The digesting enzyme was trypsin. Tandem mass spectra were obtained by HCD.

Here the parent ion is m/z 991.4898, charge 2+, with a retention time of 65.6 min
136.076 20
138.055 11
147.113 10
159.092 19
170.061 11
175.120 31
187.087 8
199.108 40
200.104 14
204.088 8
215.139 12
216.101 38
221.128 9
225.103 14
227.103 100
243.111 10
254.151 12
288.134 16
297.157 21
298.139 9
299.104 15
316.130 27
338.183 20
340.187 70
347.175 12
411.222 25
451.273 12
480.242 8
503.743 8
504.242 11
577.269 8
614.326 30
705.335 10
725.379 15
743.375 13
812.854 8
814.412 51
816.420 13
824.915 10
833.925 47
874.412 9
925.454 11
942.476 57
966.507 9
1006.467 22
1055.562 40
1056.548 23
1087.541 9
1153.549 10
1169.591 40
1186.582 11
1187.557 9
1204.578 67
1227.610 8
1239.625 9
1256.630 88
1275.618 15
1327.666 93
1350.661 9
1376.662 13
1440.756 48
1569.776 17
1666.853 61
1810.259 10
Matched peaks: 175.120 y1 | 338.183 y2 | 451.273 y3 | 614.326 y4 | 743.375 y5 | 814.412 y6 | 942.476 y7 | 1055.562 y8 | 1169.591 y9 | 1256.630 y10 | 1327.666 y11 | 1440.756 y12 | 1569.776 y13 | 1666.853 y14 | 833.925 y14++ | 316.130 b2 | 1239.625 b11 | 925.454 y7-NH3 | 824.915 y14-H2O++ | 288.134 a2 | 199.108 EP-CO internal | 200.104 QA internal | 227.103 EP internal | 340.187 PEL internal | 411.222 PELA internal | 136.076 imm. Y | 159.092 imm. W
Candidate: WEPELASNLQAEYLYR
Estimated confidence: 0.99
Modified residues: none
Chemical formula: C91H132N22O28
Calculated mass: 1980.9581 Da
Precursor mass error: +3.5 ppm
Explained intensity: 67%
Bond coverage: 14 of 15
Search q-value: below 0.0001
Order not fixed by the main ion series: W1-E2